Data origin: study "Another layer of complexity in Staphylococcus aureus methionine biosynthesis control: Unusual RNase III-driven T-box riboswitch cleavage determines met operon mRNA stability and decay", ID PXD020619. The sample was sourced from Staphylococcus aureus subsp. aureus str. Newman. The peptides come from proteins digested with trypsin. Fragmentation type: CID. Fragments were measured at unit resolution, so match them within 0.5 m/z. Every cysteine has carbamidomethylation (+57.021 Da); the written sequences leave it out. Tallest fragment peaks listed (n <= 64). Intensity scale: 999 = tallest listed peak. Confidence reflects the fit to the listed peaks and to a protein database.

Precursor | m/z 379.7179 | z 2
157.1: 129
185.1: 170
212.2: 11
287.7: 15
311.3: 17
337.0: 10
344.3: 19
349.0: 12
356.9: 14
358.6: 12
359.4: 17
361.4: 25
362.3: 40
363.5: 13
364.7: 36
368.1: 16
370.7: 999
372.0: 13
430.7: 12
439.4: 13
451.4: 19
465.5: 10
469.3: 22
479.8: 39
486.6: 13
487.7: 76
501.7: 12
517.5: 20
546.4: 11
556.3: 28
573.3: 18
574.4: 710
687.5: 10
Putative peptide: ALSQFGK[+8.0142]
Est. probability: 99%
Chemical formula: C28[13C]6H55N7[15N]2O10
Calculated monoisotopic mass: 757.4214 Da
Share of listed intensity explained: 80%
Bond coverage: 1 of 6
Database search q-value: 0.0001
Species: Staphylococcus aureus
Ions assigned:
157.1	a2+
185.1	b2+
370.7	precursor-H2O++
469.3	y4-H2O+
556.3	y5-H2O+
574.4	y5+